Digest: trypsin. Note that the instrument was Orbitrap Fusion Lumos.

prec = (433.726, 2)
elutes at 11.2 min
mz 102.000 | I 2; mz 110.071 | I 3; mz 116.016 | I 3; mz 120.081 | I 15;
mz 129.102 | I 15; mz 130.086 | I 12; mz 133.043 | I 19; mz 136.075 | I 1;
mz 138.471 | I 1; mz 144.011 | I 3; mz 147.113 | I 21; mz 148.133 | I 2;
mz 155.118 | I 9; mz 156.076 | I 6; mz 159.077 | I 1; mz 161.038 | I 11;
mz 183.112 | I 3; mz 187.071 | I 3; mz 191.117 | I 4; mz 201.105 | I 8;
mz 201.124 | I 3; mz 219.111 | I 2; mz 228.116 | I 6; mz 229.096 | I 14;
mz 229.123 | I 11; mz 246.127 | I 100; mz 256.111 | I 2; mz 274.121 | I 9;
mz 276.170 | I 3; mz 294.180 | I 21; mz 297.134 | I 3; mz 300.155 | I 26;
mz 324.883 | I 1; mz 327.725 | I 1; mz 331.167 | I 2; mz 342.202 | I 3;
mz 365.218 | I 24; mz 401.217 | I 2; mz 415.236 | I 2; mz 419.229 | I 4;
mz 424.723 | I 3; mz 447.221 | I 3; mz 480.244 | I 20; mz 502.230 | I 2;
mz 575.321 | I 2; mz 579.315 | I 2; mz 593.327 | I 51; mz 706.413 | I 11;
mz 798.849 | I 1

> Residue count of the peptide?
The peptide has 7 residues.

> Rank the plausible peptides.
C(cam)ILDAFK (prob. 99%)

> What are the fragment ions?
- 120.081: imm. F
- 129.102: y1-H2O
- 130.086: y1-NH3
- 133.043: a1
- 147.113: y1
- 159.077: internal-DA-CO
- 187.071: internal-DA
- 191.117: internal-AF-CO
- 219.111: internal-AF
- 246.127: a2
- 256.111: b2-H2O
- 274.121: b2
- 276.170: y2-H2O
- 294.180: y2
- 300.155: internal-LDA
- 342.202: internal-ILD
- 365.218: y3
- 424.723: precursor-H2O++
- 447.221: internal-LDAF
- 480.244: y4
- 502.230: b4
- 575.321: y5-H2O
- 593.327: y5
- 706.413: y6

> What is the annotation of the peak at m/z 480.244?
The m/z 480.244 peak is y4, meaning the last 4 residues (DAFK), charge 1+.

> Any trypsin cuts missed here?
Zero.

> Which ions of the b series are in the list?
b2 and b4.

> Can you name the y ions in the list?
y1, y2, y3, y4, y5 and y6.